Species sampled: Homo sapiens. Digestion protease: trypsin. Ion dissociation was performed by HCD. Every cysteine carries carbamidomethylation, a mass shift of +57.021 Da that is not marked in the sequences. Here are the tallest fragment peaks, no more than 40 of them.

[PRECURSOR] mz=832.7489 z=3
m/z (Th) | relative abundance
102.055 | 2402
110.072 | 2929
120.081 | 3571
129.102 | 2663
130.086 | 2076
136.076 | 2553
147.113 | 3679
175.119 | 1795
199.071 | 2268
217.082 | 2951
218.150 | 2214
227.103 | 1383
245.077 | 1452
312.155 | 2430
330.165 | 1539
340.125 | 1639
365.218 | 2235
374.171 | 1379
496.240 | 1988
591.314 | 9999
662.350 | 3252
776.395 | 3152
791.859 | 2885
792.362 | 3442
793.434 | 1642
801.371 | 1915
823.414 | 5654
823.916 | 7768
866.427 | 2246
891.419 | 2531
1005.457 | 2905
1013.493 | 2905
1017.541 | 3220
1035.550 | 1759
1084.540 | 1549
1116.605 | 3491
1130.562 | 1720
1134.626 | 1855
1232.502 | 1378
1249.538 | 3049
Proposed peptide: ESIVQVHIEVLDENDNAPEFAK
Conf.: very strong
Other contenders: none in contention
Modified residues: none; Chemical formula: C109H170N28O39; Theoretical neutral mass: 2495.2180 Da; Error: +2.8 ppm; Matched intensity: 64%; Bond coverage: 13 of 21; Protein: Cadherin-5 (CDH5, P33151); Location: 460-481; Species: Homo sapiens; Measured neutral mass: 2495.225 Da
Interpreted peaks: 102.06 a1, 110.07 imm. H, 120.08 imm. F, 129.10 y1-H2O, 130.09 y1-NH3, 147.11 y1, 199.07 b2-H2O, 217.08 b2, 218.15 y2, 227.10 internal PE, 245.08 internal DE, 312.16 b3-H2O, 330.17 b3, 365.22 y3, 374.17 internal PEF, 591.31 y5, 662.35 y6, 776.40 y7, 891.42 y8, 1005.46 y9, 1017.54 b9-H2O, 1035.55 b9, 1116.61 b10-H2O, 1134.63 b10, 1232.50 y11-NH3, 1249.54 y11